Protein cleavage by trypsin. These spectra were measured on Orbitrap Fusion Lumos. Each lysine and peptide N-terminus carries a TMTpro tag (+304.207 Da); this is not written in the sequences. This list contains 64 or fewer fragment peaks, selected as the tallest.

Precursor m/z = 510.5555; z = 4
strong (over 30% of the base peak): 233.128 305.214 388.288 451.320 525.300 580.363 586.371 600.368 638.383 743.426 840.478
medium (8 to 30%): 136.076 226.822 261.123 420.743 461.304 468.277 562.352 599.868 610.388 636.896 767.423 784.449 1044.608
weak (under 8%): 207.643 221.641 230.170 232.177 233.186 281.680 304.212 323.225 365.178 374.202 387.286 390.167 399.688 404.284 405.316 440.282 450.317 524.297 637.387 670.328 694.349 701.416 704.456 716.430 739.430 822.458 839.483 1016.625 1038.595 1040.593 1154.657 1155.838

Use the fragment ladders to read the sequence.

The precursor is at m/z 510.5555, its charge is 4+, and its neutral mass is 2038.193 Da.

With water plus a proton (19.018) as the starting point, the y ladder from the C-terminus reads:
y1 451.320: +432.302 = K(+304.21)
y2 580.363: +129.043 = E
y3 743.426: +163.063 = Y
y4 840.478: +97.052 = P
Last y -> MH+ (whole peptide): 1198.72 = a stretch of undetermined residues

b ions, from the N-terminus, starting at a proton (1.007):
b1 468.277: +467.270 = Y with the terminal +304.21
b2 525.300: +57.023 = G
b3 638.383: +113.083 = L/I
b4 767.423: +129.040 = E

Joining the ladders at b 767.423 and y 840.478: 432.31 = K(+304.21)

The match is the peptide YGIEKPYEK. Its calculated mass is 2038.192 Da. The ladders do not distinguish L from I.

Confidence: firm, 99%
Peak annotations: {"600.368": "b5++", "525.300": "b2", "580.363": "y2", "305.214": "intact tag", "638.383": "b3", "451.320": "y1", "743.426": "y3", "233.128": "internal PY-CO", "840.478": "y4", "420.743": "y4++", "562.352": "y2-H2O", "767.423": "b4", "610.388": "a3", "468.277": "b1", "261.123": "internal PY", "636.896": "y5++", "136.076": "imm. Y", "440.282": "a1", "281.680": "y2-H2O++", "390.167": "internal PYE", "701.416": "y6++", "739.430": "a4"}